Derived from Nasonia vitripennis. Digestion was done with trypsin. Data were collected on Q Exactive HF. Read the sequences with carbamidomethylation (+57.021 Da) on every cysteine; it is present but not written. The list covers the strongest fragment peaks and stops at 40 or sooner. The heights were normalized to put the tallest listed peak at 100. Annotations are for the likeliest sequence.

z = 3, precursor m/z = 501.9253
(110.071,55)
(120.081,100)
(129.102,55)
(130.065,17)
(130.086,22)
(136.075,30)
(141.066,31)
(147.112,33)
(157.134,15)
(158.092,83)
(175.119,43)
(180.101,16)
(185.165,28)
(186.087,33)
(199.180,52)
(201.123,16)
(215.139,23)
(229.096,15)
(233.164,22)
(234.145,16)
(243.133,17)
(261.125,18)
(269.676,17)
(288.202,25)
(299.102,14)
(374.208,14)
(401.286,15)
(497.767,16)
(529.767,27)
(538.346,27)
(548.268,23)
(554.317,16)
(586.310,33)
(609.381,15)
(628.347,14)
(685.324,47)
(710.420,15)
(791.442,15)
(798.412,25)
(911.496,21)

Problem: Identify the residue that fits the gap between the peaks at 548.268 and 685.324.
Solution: The distance between the peaks is 137.056, which fits the residue mass of histidine (H), 137.059.

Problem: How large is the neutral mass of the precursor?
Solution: 1502.754 Da; that is (m/z − 1.00728) times 3.

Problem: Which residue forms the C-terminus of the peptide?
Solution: Residue: lysine (K).

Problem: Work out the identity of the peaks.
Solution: 147.112 is y1 +K, 234.145 is y2 +S, 548.268 is y5 +ADQ, 685.324 is y6 +H, 798.412 is y7 +L, 911.496 is y8 +L, 529.767 is y9 2+ +M[Oxidation], 586.310 is y10 2+ +L, 186.087 is b2 +NA, 129.102 is y1-H2O, 130.086 is y1-NH3, 497.767 is y9-CH4SO 2+, 158.092 is a2, 261.125 is int LM[Oxidation], 374.208 is int LM[Oxidation]L, 110.071 is imm(H), 120.081 is imm(F)

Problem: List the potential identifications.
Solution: NAFLM[Oxidation]LLHADQSK
Confidence in the match: near certain, 99%
Other possibilities: -

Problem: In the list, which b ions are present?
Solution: b2.